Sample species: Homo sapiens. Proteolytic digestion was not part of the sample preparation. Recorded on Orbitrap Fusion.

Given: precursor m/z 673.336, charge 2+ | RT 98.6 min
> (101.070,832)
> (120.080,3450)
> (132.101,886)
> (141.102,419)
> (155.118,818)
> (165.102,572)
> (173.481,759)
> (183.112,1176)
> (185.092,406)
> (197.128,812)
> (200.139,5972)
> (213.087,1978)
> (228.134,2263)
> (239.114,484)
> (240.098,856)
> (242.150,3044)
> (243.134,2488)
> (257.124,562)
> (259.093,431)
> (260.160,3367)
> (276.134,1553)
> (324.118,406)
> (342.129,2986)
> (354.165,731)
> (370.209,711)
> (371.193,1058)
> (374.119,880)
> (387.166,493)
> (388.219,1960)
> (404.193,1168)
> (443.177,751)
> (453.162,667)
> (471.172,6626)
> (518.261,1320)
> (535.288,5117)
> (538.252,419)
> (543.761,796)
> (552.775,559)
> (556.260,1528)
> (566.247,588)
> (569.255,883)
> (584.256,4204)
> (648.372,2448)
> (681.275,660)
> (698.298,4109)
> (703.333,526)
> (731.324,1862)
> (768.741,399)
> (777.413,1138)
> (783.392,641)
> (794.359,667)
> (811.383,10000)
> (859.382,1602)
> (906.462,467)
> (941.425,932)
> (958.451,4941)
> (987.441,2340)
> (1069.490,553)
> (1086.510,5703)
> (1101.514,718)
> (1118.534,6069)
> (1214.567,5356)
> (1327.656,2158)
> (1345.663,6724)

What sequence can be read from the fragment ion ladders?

In neutral form, the 2+ precursor at m/z 673.336 has a mass of 1344.657 Da.

y series, reading in from the C-terminus, initial value water plus a proton (19.018):
y1 132.101: +113.083 = L/I
y2 260.160: +128.059 = Q
y3 388.219: +128.059 = Q
y4 535.288: +147.069 = F
y5 648.372: +113.084 = L/I
y6 777.413: +129.041 = E
y7 906.462: +129.049 = E
y9 1118.534: +212.072 = a gap that fits D + P (order open)
Interval from the last y ion to the full peptide (MH+): 227.13 = a gap that fits A + R, or L/I + N, or Q + V (order open)

b series (read from the N-terminus; start 1.007, a proton):
b2 228.134: +227.127 = a gap that fits A + R, or L/I + N, or Q + V (order open)
b? 569.255: +341.121 = a gap that this step does not resolve
b? 698.298: +129.043 = E
b? 811.383: +113.085 = L/I
b? 958.451: +147.068 = F
b? 1086.510: +128.059 = Q
b? 1214.567: +128.057 = Q
Subtract the last b ion from the whole peptide (MH+, less water): 113.09 = L/I

From these steps alone: (227.127 Da)(212.072 Da)EELFQQL. L stands for leucine or isoleucine, which have the same mass.

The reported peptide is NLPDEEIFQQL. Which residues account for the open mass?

227.127 Da is NL, whose residues add up to 227.127.
212.072 Da is PD, whose residues add up to 212.080.
Peptide mass: 1344.656 Da (calculated).

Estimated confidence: very high
Peak labels:
b7: 811.383
precursor: 1345.663
PDEE internal: 471.172
y9: 1118.534
a2: 200.139
b9: 1086.510
b10: 1214.567
y4: 535.288
b8: 958.451
PDEEI internal: 584.256
b6: 698.298
Imm-F: 120.080
y2: 260.160
y2-H2O: 242.150
PDE internal: 342.129
y2-NH3: 243.134
y5: 648.372
b2: 228.134
PD internal: 213.087
y3: 388.219
PDEEIF internal: 731.324
FQ internal: 276.134
y4-NH3: 518.261
FQQ internal: 404.193
y6: 777.413
y3-NH3: 371.193
b8-NH3: 941.425
y1: 132.101
b5: 569.255
DEE internal: 374.119
Imm-Q: 101.070
y9-NH3: 1101.514
y3-H2O: 370.209
b7-NH3: 794.359
b6-NH3: 681.275
a7: 783.392
QQ internal: 257.124
b9-NH3: 1069.490
y7: 906.462
EE internal: 259.093
PD-CO internal: 185.092
PDE-H2O internal: 324.118